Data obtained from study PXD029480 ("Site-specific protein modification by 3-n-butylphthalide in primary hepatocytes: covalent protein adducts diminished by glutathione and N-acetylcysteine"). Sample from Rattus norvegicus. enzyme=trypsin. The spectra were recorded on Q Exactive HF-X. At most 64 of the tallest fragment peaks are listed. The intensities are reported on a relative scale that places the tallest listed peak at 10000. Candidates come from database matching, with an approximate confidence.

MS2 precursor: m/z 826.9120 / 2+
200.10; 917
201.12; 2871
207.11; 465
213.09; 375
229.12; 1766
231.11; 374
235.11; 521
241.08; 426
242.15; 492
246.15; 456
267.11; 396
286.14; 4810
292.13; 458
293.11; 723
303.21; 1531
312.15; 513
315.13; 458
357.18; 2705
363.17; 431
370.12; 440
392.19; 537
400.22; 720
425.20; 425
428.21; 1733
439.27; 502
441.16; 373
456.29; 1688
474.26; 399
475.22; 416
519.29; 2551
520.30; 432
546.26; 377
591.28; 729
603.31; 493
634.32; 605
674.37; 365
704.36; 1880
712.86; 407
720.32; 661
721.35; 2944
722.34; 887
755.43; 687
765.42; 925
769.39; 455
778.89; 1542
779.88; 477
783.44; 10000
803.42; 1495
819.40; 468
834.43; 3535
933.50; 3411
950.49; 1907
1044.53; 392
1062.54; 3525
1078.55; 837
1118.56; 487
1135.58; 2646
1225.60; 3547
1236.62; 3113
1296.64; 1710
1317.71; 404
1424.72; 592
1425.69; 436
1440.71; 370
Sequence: DLGAAYEVLSDSEKR (confidence 99%)
Modified residues: none
Elemental formula: C70H113N19O27
Calculated mass: 1651.8053 Da
Precursor error: +2.5 ppm
Matched intensity: 51%
From protein: DnaJ homolog subfamily B member 11 (Dnajb11, Q6TUG0)
Location: 69-83
Termini: one end was not made by the enzyme
Residues the ladder does not order: S12-E13, K14-R15
Ions assigned:
a2	201.12
b2	229.12
internal AY	235.11
internal LGA	242.15
b3	286.14
y2	303.21
b4	357.18
a5	400.22
b5	428.21
y4	519.29
b6	591.28
y5	634.32
y13^2	712.86
b7	720.32
y6	721.35
y14^2	769.39
b8	819.40
y7	834.43
y8	933.50
y9-H2O	1044.53
y9	1062.54
y10	1225.60
y11	1296.64
y13	1424.72